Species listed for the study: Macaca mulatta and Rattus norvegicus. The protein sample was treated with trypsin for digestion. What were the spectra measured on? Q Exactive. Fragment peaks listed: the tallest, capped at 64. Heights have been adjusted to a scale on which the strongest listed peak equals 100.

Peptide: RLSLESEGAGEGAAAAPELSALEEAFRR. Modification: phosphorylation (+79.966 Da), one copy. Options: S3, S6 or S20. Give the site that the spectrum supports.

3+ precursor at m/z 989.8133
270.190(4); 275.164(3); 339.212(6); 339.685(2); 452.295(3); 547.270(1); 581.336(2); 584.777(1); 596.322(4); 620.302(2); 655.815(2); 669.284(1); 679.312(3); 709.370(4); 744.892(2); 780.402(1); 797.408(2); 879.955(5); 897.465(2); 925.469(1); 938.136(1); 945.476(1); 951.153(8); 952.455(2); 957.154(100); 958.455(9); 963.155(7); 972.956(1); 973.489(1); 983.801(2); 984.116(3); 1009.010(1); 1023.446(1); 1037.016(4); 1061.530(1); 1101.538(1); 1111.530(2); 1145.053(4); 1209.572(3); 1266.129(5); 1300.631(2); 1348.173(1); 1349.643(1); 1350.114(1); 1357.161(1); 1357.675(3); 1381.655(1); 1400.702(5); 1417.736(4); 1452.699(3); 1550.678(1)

Site = S3; peptide = RLS[+79.9663]LESEGAGEGAAAAPELSALEEAFRR. With the modification on S3 there is a fit to y23++ at 1145.053, y24++ at 1209.572 and y25++ at 1266.129; with it on S6 there is not. Modification at S3 explains y17++ at 879.955, y21++ at 1037.016 and y25++ at 1266.129; modification at S20 does not.

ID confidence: 0.99
Ion assignments: 957.154 is p-H3PO4+++; 339.212 is b3-H3PO4; 879.955 is y17++; 1400.702 is y12-NH3; 1266.129 is y25++; 1037.016 is y21++; 709.370 is y12++; 1417.736 is y12; 270.190 is b2; 1145.053 is y23++; 596.322 is y10++; 1209.572 is y24++; 452.295 is b4-H3PO4; 1452.699 is b16-H3PO4; 679.312 is b5; 275.164 is y4++; 1111.530 is b11-H3PO4; 339.685 is y5++; 1300.631 is y26-H3PO4++; 581.336 is b5-H3PO4; 620.302 is b13-H3PO4++; 744.892 is y13++; 797.408 is b7-H3PO4; 655.815 is b14-H3PO4++; 983.801 is p-H2O+++; 1348.173 is b27-H3PO4++; 1357.161 is y27-H3PO4++; 780.402 is y14++; 1550.678 is b16; 1061.530 is y9-NH3; 1023.446 is b9; 1381.655 is b15-H3PO4; 1101.538 is y22++; 584.777 is b12-H3PO4++; 669.284 is b13++; 925.469 is b9-H3PO4